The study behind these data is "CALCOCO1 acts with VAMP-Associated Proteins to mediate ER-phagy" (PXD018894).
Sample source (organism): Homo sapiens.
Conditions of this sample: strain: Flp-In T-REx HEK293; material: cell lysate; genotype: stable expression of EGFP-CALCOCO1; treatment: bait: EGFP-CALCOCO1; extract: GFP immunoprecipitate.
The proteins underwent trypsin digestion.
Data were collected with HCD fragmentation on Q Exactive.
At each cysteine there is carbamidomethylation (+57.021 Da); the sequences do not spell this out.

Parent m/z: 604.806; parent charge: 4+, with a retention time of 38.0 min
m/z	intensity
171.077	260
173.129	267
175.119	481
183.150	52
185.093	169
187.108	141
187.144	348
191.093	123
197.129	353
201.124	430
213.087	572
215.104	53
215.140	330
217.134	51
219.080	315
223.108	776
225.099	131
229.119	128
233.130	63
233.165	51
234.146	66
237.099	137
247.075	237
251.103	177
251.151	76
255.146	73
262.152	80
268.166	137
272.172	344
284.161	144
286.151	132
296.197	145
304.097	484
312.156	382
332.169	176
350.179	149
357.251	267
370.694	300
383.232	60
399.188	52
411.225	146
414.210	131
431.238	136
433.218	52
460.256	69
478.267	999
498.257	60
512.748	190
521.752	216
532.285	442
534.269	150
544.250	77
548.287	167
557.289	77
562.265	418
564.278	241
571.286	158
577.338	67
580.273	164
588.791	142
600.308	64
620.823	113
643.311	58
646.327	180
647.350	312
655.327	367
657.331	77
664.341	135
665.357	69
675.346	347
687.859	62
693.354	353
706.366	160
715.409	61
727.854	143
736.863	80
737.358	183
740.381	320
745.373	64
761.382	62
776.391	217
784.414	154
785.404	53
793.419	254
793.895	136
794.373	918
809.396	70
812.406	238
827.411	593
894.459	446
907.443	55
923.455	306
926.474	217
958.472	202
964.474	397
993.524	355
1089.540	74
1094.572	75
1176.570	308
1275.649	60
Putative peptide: [+42.0106]-HGITELHPDVVSYVSHATQQR - 0.75
Measured neutral mass: 2415.195 Da
Assignments: y1 175.119; y3 431.238; y4 532.285; y6 740.381; y6^2 370.694; y7 827.411; y7^2 414.210; y8 926.474; y9 1089.540; y10 1176.570; y10^2 588.791; y11 1275.649; y12^2 687.859; y13^2 745.373; y14^2 793.895; b2 237.099; b3 350.179; b5 580.273; b6 693.354; b9^2 521.752; b10^2 571.286; b11^2 620.823; b12^2 664.341; b16^2 907.443; y2-NH3 286.151; y7-H2O 809.396; b3-H2O 332.169; b4-H2O 433.218; b5-H2O 562.265; b6-H2O 675.346; b7-H2O 812.406; b9-H2O^2 512.748; b12-H2O^2 655.327; b13-H2O^2 736.863; a6 665.357; precursor-H2O^4 600.308; internal PDV 312.156; internal PDVV 411.225; internal PDVVS 498.257